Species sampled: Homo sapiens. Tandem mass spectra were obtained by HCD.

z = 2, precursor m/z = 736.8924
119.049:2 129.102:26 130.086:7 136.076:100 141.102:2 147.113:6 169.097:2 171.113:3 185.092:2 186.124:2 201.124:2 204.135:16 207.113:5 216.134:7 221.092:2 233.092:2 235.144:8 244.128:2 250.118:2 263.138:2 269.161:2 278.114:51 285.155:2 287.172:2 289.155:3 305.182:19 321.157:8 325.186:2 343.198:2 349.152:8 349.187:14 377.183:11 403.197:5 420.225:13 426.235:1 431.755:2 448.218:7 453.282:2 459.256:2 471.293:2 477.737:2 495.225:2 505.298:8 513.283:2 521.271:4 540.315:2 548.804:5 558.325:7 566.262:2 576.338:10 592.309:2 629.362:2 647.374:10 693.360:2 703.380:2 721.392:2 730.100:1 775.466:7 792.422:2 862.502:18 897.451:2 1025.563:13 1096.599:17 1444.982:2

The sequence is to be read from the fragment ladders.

Precursor m/z 736.8924, charge 2+, neutral mass 1471.770 Da.

y ladder, read from the C-terminal end, beginning with water plus a proton (19.018):
y1 147.113: +128.095 = K
y2 204.135: +57.022 = G
y3 305.182: +101.047 = T
y5 505.298: +200.116 = a mass that would fit L/I + S, or T + V
y6 576.338: +71.040 = A
y7 647.374: +71.036 = A
y8 775.466: +128.092 = K
y9 862.502: +87.036 = S
y10 1025.563: +163.061 = Y
y11 1096.599: +71.036 = A
Last y -> MH+ (whole peptide): 376.18 = residues not identified by this step

b ions read from the N-terminal end; the starting point is a proton (1.007):
b? 278.114: +277.107 = a mass that would fit N + Y
b? 377.183: +99.069 = V
b? 448.218: +71.035 = A
b? 897.451: +449.233 = residues not identified by this step

These steps get as far as <277.107>VAYSKAA<200.116>TGK, leaving the gaps open.

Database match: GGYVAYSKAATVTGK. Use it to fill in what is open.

GGY weighs 277.106, for the gap of 277.107.
TV weighs 200.116, for the gap of 200.116.
Calculated mass 1471.767 Da; observed 1471.770 Da.

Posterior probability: 99%
Peaks accounted for: 136.076 = Y immonium, 278.114 = b3, 129.102 = y1-H2O, 305.182 = y3, 862.502 = y9, 1096.599 = y11, 204.135 = y2, 349.187 = a4, 1025.563 = y10, 420.225 = a5, 377.183 = b4, 647.374 = y7, 576.338 = y6, 235.144 = internal-YV-CO, 505.298 = y5, 775.466 = y8, 216.134 = internal-SK, 448.218 = b5, 130.086 = y1-NH3, 558.325 = y6-H2O, 147.113 = y1, 548.804 = y11(2+), 171.113 = internal-VA, 431.755 = y9(2+), 186.124 = y2-H2O, 287.172 = y3-H2O, 629.362 = y7-H2O, 250.118 = a3, 897.451 = b9, 263.138 = internal-YV, 513.283 = y10(2+), 343.198 = internal-AATV, 201.124 = internal-TV, 221.092 = internal-GY, 244.128 = internal-AAT